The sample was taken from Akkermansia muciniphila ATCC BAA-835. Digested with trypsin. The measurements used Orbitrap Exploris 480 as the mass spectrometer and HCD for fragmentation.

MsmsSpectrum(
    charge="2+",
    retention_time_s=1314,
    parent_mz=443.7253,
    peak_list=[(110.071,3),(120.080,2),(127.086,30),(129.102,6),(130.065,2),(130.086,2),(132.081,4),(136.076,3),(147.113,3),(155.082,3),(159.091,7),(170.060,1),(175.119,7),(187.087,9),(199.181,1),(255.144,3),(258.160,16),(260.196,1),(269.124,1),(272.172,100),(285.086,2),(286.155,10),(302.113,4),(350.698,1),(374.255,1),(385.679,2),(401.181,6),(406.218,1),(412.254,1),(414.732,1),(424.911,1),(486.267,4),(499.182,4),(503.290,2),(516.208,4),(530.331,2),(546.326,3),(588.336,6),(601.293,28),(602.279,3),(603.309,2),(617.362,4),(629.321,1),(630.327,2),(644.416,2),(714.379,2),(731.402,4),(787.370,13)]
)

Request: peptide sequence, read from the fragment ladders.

With a charge of 2+, the precursor at m/z 443.7253 amounts to 885.436 Da as a neutral molecule.

Reading the y ions from the C-terminus, with water plus a proton (19.018) as the start:
y1 175.119: +156.101 = R
y2 272.172: +97.053 = P
y4 486.267: +214.095 = a gap that may be D + V (this step gives no order)
y5 601.293: +115.026 = D
y6 787.370: +186.077 = W
Last y ion to MH+: 99.07 = V

The b ladder begins at 1.007 (a proton) and is read from the N-terminus:
b2 286.155: +285.148 = a gap that may be E + R, or V + W (this step gives no order)
b3 401.181: +115.026 = D

Sequence with mass gaps: VWD{214.095}PR.

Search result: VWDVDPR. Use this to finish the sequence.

Gap 214.095 -> VD (214.095)
Total: 885.434 Da calculated, 885.436 Da from the precursor.

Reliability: very strong, 99%
Annotation:
* 159.091 = imm W
* 175.119 = y1
* 255.144 = y2-17
* 258.160 = a2
* 272.172 = y2
* 286.155 = b2
* 302.113 = WD internal
* 385.679 = y6-17^2
* 401.181 = b3
* 486.267 = y4
* 516.208 = WDVD internal
* 601.293 = y5
* 787.370 = y6